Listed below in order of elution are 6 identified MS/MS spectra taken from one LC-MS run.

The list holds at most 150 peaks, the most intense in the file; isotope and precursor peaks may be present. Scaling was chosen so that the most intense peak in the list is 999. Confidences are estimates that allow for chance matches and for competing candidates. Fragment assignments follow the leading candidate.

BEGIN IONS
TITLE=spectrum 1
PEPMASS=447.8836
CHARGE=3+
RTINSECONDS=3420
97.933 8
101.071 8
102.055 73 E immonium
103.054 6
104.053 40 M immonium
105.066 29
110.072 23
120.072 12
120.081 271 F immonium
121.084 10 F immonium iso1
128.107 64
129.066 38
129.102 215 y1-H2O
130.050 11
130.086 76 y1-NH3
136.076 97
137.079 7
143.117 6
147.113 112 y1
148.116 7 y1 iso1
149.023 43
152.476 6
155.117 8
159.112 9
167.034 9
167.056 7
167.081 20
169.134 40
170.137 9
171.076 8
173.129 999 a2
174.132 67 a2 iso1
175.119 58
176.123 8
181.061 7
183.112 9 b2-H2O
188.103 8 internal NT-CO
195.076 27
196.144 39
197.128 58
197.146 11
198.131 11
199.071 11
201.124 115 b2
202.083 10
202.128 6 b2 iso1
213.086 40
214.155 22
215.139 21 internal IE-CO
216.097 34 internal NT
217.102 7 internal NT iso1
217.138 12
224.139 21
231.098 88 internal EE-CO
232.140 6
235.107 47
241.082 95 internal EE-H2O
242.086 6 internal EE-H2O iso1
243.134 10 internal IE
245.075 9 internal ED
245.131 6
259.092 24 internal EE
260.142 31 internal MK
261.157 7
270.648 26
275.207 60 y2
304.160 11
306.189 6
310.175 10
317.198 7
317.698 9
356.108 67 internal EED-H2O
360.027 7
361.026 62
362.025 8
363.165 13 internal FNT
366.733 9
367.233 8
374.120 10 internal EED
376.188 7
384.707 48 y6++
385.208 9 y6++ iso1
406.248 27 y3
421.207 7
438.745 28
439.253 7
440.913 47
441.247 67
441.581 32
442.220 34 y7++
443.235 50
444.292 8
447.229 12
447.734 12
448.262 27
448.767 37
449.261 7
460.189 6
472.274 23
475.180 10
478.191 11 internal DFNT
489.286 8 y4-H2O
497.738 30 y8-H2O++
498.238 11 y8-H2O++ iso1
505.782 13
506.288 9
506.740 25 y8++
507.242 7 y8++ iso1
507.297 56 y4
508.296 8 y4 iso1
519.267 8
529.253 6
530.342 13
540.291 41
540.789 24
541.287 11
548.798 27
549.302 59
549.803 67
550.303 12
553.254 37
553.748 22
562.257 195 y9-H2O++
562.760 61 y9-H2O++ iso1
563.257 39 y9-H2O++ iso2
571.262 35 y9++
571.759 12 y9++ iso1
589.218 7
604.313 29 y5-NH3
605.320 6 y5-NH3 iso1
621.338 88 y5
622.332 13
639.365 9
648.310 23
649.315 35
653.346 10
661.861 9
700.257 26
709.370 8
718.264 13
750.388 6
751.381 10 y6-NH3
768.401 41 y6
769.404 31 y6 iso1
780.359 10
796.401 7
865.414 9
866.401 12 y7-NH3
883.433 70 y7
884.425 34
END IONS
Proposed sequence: SIEEDFNTMKK [0.99]
Matched intensity: 63% | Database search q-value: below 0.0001

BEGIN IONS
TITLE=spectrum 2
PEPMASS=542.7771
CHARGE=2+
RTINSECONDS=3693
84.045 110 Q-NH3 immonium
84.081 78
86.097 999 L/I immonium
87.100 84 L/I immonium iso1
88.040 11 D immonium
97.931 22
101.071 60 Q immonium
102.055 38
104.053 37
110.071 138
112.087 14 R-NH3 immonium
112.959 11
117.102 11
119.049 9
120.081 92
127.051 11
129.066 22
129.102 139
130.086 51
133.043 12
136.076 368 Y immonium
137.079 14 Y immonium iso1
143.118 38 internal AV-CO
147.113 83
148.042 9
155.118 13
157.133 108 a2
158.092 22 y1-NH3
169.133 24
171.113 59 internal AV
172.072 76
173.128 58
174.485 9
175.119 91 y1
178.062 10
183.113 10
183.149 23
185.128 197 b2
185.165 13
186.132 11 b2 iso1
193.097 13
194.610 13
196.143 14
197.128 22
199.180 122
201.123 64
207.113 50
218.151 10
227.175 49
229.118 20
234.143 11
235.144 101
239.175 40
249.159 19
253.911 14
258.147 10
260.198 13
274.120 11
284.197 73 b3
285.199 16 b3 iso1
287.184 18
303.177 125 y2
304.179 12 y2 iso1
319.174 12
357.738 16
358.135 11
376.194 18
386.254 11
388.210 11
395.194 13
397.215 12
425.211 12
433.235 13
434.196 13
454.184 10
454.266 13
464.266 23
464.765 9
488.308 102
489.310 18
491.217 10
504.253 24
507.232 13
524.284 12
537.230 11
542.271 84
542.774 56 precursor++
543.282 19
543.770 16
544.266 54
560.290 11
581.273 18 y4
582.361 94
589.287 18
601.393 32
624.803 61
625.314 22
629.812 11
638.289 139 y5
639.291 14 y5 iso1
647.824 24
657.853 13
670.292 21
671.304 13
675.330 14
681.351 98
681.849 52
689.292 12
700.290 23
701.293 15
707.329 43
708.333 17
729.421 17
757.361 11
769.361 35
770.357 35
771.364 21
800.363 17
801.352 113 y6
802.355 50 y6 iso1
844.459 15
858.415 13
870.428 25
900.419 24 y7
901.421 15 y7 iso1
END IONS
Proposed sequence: LAVYGYDQR [0.99]
Matched intensity: 49% | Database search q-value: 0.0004 | Protein: Inositol 2-dehydrogenase (NEMVEDRAFT_v1g169715, A7SEM4)

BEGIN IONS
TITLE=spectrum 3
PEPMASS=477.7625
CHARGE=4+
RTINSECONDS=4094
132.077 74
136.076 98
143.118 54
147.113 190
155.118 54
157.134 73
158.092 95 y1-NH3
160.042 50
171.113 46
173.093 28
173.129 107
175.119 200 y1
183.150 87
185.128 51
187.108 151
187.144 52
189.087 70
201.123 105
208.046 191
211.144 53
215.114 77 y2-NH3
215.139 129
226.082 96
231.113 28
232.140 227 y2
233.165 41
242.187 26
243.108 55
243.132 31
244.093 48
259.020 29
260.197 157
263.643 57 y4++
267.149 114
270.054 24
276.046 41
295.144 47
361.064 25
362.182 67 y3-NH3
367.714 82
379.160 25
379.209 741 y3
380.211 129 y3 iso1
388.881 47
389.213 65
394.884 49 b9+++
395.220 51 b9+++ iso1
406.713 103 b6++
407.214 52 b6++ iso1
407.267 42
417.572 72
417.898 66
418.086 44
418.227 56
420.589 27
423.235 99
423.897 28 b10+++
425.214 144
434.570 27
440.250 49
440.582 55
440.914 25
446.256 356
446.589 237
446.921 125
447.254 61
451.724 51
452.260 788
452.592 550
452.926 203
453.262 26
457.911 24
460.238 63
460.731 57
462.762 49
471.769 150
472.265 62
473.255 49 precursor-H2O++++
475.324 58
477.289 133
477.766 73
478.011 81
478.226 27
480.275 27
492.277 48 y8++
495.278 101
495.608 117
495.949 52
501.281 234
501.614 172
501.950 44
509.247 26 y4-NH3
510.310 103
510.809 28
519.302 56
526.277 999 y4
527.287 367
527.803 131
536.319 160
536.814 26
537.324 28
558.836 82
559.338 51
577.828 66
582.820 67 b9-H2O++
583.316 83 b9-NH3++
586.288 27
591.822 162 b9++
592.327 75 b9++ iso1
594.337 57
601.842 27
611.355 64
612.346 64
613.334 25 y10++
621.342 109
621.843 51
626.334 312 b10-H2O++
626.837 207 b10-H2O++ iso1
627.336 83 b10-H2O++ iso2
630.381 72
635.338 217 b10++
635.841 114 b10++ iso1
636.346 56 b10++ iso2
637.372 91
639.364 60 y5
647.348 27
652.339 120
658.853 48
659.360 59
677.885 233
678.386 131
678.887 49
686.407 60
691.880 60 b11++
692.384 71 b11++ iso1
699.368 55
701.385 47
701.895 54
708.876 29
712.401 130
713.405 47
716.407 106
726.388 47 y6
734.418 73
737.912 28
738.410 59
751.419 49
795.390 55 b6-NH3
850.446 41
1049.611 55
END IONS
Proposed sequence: C[Carbamidomethyl]LRRPEIKESIFFGR [0.99]
Matched intensity: 31% | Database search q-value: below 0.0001 | Protein: Vitellogenin (NEMVEDRAFT_v1g205229, A7S177)
Looks chimeric with: IKNEVDPTLTFR (3+), giving b2 at 242.187; y3 at 423.235; y4 at 536.319; b6 at 699.368; y6 at 734.418

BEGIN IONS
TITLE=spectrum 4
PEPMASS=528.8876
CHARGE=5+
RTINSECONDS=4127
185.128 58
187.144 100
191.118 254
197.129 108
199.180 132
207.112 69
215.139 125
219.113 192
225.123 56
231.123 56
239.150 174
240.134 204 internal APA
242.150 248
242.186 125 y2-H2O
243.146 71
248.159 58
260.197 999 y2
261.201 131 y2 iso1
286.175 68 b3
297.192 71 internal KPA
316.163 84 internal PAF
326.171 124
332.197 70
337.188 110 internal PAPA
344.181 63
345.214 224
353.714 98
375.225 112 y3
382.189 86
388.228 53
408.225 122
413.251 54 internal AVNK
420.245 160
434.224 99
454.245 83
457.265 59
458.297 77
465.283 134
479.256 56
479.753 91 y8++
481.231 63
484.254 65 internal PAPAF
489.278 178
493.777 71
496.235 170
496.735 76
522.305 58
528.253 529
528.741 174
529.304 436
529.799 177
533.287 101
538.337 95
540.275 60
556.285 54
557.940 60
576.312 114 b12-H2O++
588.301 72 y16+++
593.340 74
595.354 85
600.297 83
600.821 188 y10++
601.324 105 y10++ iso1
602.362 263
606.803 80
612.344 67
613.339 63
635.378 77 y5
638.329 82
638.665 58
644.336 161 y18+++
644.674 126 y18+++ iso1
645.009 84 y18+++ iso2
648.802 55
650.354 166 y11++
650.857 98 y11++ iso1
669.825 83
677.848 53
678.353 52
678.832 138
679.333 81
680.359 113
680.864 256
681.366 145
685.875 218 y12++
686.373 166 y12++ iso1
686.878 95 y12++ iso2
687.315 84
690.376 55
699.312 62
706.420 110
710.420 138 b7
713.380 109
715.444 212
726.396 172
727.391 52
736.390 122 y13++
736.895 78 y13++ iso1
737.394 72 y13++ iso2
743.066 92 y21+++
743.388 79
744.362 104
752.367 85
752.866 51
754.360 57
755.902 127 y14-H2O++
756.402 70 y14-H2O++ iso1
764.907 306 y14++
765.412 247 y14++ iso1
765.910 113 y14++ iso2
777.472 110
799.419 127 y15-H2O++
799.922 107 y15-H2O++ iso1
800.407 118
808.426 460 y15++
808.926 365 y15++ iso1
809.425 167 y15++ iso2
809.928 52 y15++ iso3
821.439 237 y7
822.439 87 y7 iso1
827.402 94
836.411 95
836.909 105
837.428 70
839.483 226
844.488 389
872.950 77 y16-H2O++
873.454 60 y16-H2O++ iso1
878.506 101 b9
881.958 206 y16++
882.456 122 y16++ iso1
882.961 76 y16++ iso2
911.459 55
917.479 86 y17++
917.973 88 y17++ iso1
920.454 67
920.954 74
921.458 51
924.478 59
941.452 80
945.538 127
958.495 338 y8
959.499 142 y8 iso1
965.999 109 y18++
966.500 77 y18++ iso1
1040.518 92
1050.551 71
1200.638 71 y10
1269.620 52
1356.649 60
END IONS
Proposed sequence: TAIQKPAPAFSGTAVNKHGEFIDLK [0.98]
Matched intensity: 44% | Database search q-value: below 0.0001 | Protein: thioredoxin-dependent peroxiredoxin (NEMVEDRAFT_v1g198315, A7RK73)

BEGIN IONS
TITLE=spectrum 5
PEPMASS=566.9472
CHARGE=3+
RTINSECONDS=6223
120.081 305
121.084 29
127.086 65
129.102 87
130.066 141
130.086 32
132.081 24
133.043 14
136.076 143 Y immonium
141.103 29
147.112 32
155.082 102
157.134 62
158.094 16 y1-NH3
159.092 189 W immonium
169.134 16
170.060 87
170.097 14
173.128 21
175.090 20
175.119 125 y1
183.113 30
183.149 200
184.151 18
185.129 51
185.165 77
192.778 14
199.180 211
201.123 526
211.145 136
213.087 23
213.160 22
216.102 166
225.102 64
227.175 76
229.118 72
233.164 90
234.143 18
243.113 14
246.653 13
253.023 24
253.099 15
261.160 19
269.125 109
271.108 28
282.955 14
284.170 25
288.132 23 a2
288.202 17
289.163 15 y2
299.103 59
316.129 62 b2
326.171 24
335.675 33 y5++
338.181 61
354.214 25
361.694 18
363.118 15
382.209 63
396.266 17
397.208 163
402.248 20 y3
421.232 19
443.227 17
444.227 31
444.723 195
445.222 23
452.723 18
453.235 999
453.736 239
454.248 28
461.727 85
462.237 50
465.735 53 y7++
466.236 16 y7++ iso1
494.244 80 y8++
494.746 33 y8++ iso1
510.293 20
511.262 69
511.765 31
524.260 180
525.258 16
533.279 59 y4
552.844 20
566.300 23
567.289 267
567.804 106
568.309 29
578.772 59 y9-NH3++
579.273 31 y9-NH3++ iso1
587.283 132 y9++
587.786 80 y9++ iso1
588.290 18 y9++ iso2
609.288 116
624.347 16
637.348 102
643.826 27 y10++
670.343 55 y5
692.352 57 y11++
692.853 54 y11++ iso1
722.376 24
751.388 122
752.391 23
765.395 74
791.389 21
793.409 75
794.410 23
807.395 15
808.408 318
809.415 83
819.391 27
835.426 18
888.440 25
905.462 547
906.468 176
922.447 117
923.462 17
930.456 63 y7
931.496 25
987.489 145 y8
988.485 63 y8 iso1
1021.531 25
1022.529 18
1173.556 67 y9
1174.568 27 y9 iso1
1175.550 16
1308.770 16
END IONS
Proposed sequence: WEPLWGPYHMLNR [0.99]
Matched intensity: 18% | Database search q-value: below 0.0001 | Protein: Uncharacterized protein (NEMVEDRAFT_v1g212706, A7SIA6)

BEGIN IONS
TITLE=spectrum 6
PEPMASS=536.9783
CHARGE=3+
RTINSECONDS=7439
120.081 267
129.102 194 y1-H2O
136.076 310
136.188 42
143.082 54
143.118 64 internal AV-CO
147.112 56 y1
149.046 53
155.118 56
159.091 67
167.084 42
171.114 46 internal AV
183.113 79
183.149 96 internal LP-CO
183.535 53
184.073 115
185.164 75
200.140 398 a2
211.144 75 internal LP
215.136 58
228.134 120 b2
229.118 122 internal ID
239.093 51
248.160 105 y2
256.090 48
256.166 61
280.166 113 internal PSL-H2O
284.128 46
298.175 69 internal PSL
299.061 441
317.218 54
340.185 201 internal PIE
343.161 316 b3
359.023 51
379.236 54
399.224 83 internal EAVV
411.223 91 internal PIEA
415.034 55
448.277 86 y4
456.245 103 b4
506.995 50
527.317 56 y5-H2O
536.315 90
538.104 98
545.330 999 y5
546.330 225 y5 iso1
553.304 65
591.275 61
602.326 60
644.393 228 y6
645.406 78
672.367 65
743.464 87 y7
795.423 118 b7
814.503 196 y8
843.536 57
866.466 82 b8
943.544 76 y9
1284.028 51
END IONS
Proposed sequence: NIDLPIEAVVPSLTK [0.99]
Matched intensity: 61% | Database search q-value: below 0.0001 | Protein: Uncharacterized protein (NEMVEDRAFT_v1g233881, A7RFJ9)

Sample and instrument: Species of origin: Nematostella vectensis. The protein sample was treated with trypsin for digestion. Instrument used: Q Exactive. Fragmentation used: HCD.